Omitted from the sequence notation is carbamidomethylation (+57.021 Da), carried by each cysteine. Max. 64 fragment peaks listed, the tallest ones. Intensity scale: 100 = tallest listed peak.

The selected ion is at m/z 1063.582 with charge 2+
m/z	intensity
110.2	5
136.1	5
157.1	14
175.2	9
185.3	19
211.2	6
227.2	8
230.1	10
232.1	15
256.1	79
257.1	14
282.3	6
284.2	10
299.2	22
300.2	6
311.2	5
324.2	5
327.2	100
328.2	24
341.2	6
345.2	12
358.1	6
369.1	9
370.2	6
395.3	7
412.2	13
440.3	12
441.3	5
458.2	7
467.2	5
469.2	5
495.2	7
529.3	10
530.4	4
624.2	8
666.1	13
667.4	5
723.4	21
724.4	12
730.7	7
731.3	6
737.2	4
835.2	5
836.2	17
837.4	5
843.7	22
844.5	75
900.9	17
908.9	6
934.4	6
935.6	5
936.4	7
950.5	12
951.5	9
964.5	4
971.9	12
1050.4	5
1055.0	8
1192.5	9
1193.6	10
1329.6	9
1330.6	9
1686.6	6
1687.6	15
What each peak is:
175.2 y1
232.1 y2
345.2 y3
458.2 y4
529.3 y5
723.4 y7
950.5 y9
1192.5 y11
1329.6 y12
900.9 y16 2+
971.9 y18 2+
185.3 b2
256.1 b3
327.2 b4
440.3 b5
934.4 b9
157.1 a2
299.2 a4
412.2 a5
110.2 imm H
530.4 y5 isotope
724.4 y7 isotope
935.6 b9 isotope
951.5 y9 isotope
1330.6 y12 isotope
Rank 1: AIAALPEMHELNIGHAIIGR
Confidence in the match: secure, 99%
Molecular formula: C94H156N28O26S | Backbone bonds with an ion: 13 of 19 | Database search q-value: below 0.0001 | Measured neutral mass: 2125.149 Da | Order not fixed by the main ion series: A1-I2, P6-M8, E10-L11, N12-I13, G14-H15

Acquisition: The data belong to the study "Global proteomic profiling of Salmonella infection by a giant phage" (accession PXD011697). The sample comes from Salmonella phage SPN3US. The protease here was trypsin. The mass spectrometer used for acquisition was Orbitrap Fusion Lumos. Fragment masses are of low resolution, good to about 0.5 m/z.